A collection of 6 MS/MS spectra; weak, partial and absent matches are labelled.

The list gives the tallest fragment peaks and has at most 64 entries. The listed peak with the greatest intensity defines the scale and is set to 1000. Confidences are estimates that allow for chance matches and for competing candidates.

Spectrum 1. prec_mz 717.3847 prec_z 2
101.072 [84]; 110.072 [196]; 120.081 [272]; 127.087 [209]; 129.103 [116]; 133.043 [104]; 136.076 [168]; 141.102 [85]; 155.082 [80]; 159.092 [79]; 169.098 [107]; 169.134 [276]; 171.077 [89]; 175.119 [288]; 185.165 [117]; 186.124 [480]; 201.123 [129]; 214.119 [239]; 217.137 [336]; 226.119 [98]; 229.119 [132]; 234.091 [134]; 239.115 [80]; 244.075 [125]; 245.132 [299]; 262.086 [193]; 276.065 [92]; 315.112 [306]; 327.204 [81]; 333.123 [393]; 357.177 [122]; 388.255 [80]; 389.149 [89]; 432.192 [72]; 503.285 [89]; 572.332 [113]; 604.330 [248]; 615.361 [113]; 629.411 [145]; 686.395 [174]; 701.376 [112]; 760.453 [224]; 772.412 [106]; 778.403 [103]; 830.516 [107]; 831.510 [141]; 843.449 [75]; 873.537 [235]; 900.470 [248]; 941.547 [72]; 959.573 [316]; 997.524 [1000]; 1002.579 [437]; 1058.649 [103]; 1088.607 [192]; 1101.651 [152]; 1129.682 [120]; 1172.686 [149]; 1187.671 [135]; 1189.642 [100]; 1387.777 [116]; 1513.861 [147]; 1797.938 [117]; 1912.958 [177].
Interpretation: C[+57.0215]TAVELMAK[+43.0058]VLR
Chance of being right: 90%
Monoisotopic mass: 1432.7530 Da; Share of listed intensity explained: 26%; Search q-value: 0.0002
Matched peaks: a1 133.04, y1 175.12, a2 234.09, b2-H2O 244.08, b2 262.09, b3-H2O 315.11, b3 333.12, b4 432.19, y5 629.41, y6 760.45, y7 873.54, y8 1002.58, y9 1101.65, y10 1172.69

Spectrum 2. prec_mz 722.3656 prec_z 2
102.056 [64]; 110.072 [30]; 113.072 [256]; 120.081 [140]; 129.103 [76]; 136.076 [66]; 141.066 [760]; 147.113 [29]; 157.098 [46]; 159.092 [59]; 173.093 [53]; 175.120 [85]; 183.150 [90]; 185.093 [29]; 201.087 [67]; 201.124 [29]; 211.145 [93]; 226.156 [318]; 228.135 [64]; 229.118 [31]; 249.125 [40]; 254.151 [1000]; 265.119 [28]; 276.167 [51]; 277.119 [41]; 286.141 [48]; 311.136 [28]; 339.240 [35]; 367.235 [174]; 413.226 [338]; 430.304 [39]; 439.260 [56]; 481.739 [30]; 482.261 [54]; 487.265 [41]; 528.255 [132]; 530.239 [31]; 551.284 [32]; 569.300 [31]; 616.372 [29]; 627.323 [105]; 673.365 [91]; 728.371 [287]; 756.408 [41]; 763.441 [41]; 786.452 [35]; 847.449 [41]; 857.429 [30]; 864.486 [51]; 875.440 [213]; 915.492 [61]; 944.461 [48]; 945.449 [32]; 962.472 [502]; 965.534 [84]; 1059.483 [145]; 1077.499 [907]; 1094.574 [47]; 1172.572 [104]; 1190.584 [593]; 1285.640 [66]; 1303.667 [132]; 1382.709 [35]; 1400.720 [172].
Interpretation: [+43.0058]-PLLDSFTVDHTR
Chance of being right: 75%
Matched peaks: imm. H 110.07, a1 113.07, imm. F 120.08, b1 141.07, y1 175.12, int TV 201.12, a2 226.16, int LD 229.12, int FT 249.13, b2 254.15, y2 276.17, a3 339.24, b3 367.24, y3 413.23, y8++ 481.74, b4 482.26, y4 528.26, b5-H2O 551.28, b5 569.30, y5 627.32, y6 728.37, y7-H2O 857.43, y7 875.44, y8-H2O 944.46, y8-NH3 945.45, y8 962.47, y9-H2O 1059.48, y9 1077.50, y10-H2O 1172.57, y10 1190.58, y11 1303.67

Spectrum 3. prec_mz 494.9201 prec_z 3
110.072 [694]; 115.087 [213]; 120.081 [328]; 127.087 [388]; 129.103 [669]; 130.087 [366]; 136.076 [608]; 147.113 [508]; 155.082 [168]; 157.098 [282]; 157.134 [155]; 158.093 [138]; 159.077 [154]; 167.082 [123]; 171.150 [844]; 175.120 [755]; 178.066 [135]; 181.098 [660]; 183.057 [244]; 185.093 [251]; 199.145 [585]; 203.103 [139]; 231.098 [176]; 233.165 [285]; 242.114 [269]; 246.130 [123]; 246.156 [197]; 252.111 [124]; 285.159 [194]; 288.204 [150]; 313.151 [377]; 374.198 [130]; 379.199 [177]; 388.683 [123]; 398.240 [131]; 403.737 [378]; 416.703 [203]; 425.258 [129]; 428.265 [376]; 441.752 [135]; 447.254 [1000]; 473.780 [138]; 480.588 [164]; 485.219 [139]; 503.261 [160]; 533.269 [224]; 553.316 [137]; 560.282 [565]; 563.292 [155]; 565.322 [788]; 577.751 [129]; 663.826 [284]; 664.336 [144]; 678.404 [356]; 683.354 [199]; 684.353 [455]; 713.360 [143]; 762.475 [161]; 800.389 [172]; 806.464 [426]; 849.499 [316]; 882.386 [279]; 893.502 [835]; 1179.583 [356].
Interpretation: unknown

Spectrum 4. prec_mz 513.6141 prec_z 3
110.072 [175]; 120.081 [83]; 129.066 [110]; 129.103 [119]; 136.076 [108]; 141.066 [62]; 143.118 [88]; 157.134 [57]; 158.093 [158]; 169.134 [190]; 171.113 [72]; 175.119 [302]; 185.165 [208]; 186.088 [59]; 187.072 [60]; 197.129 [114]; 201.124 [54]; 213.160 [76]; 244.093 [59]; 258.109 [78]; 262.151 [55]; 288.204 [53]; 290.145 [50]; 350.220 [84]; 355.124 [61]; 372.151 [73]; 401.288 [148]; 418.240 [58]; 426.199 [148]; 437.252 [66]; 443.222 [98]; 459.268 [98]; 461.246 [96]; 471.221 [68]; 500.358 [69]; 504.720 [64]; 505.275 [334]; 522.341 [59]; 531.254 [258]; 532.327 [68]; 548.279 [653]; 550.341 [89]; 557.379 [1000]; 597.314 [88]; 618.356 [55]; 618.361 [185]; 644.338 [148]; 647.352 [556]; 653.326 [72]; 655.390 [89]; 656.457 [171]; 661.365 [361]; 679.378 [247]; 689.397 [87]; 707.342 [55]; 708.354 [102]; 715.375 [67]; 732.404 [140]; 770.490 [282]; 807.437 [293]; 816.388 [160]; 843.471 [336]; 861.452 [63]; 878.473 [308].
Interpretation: VLHSLEQALSK[+43.0058]DR
Chance of being right: 90%
Monoisotopic mass: 1537.8213 Da; Share of listed intensity explained: 40%; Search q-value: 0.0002
Matched peaks: imm. H 110.07, y1-NH3 158.09, y1 175.12, a2 185.17, b2 213.16, y2 290.15, b3 350.22, b4 437.25, y3 461.25, a5 522.34, y4-NH3 531.25, b5-H2O 532.33, y4 548.28, b5 550.34, y5-NH3 644.34, y5 661.37, b6 679.38, y6-NH3 715.38, y6 732.40, b7 807.44, b8-NH3 861.45, b8 878.47

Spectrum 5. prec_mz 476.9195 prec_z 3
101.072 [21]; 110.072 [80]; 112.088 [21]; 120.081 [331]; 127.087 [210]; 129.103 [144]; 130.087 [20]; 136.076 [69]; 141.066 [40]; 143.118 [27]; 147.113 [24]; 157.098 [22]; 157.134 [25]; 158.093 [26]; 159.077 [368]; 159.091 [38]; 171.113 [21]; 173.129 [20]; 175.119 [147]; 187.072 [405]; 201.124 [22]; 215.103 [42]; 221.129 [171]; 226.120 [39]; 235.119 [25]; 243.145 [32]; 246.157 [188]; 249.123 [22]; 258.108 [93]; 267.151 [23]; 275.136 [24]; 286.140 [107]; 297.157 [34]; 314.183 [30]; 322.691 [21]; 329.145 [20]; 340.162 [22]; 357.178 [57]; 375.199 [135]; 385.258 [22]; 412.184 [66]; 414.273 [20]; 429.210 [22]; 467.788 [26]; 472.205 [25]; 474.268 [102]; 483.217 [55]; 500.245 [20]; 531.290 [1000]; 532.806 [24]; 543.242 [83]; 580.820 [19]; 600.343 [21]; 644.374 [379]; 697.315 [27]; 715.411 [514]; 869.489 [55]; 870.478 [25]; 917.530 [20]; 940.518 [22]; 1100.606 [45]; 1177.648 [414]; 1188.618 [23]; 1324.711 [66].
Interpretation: DAVDAAK[+43.0058]ALGVEAR
Chance of being right: 90%
Monoisotopic mass: 1427.7369 Da; Share of listed intensity explained: 66%
Matched peaks: imm. R-NH3 112.09, int GV-CO 129.10, int AV-CO 143.12, int GV 157.10, y1-NH3 158.09, a2 159.08, int AV 171.11, y1 175.12, b2 187.07, int VD 215.10, int AK[+43.0058] 243.15, y2 246.16, int DAA 258.11, b3 286.14, int AAK[+43.0058] 314.18, y6++ 322.69, int AVDA 357.18, y3 375.20, int DAAK[+43.0058] 429.21, b5 472.21, y4 474.27, y5 531.29, b6 543.24, y6 644.37, b7-NH3 697.32, y7 715.41, y8-NH3 869.49, y9-NH3 940.52

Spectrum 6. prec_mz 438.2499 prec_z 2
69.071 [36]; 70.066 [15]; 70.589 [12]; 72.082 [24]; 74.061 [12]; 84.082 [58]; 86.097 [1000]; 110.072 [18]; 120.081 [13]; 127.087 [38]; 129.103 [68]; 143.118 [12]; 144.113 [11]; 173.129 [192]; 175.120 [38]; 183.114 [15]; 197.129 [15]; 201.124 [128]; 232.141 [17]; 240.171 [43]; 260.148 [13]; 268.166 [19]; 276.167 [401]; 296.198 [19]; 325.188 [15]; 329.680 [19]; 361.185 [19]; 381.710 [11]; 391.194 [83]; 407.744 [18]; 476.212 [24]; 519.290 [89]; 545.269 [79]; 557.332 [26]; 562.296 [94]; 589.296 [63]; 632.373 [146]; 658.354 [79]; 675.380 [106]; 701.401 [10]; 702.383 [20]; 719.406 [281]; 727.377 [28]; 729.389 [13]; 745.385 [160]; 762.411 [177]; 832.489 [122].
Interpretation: ISIK[+43.0058]DTR
Chance of being right: 90%
Monoisotopic mass: 874.4872 Da; Share of listed intensity explained: 67%; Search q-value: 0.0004
Matched peaks: imm. T 74.06, imm. L/I 86.10, a2 173.13, y1 175.12, b2-H2O 183.11, b2 201.12, y2 276.17, b3-H2O 296.20, y5-NH3++ 329.68, y6++ 381.71, y3 391.19, y4-NH3 545.27, y4 562.30, y5-NH3 658.35, y5 675.38, y6-NH3 745.39, y6 762.41

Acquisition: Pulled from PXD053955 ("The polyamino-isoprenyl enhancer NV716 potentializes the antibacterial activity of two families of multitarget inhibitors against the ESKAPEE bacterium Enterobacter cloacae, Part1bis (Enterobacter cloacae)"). The sample under study is from Enterobacter cloacae. The peptides result from digestion with trypsin. Acquisition instrument: Q Exactive Plus. Peaks come from MaxQuant's processed lists, in which most multiply charged fragments are given as 1+.